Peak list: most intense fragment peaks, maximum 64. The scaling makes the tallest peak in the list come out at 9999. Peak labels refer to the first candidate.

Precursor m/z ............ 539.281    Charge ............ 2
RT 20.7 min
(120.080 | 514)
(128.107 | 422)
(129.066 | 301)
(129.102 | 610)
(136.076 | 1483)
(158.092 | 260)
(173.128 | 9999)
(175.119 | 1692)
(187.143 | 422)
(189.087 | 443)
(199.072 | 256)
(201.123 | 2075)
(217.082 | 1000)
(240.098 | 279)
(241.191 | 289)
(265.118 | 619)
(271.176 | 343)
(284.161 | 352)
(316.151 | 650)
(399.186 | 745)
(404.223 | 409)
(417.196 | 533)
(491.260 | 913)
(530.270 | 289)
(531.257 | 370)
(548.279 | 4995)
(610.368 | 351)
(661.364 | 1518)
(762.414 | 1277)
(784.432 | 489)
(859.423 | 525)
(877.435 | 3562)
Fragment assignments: 175.12 (y1 +R), 404.22 (y4 +ASA), 491.26 (y5 +S), 548.28 (y6 +G), 661.36 (y7 +L), 762.41 (y8 +T), 877.44 (y9 +D), 201.12 (b2 +SI), 316.15 (b3 +D), 417.20 (b4 +T), 158.09 (y1-NH3), 531.26 (y6-NH3), 859.42 (y9-H2O), 399.19 (b4-H2O), 173.13 (a2), 530.27 (precursor-H2O++), 189.09 (int. DT-CO), 199.07 (int. DT-H2O), 217.08 (int. DT)
Putative IDs:
1. SIDTLGSASAR | near certain
PTMs: none
Elemental formula: C43H76N14O18
Share of listed intensity explained: 83%
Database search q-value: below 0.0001
Protein: Acyl-CoA dehydrogenase family member 11 (Acad11, Q80XL6)
Cleavage: one end was not made by the enzyme
Residues whose order the peaks leave open: S1-I2, A8-A10

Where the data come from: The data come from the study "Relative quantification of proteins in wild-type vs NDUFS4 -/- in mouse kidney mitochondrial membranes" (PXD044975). The sample was obtained from Mus musculus. Proteins were cut into peptides with trypsin. Instrument: Q Exactive HF; fragmentation: HCD.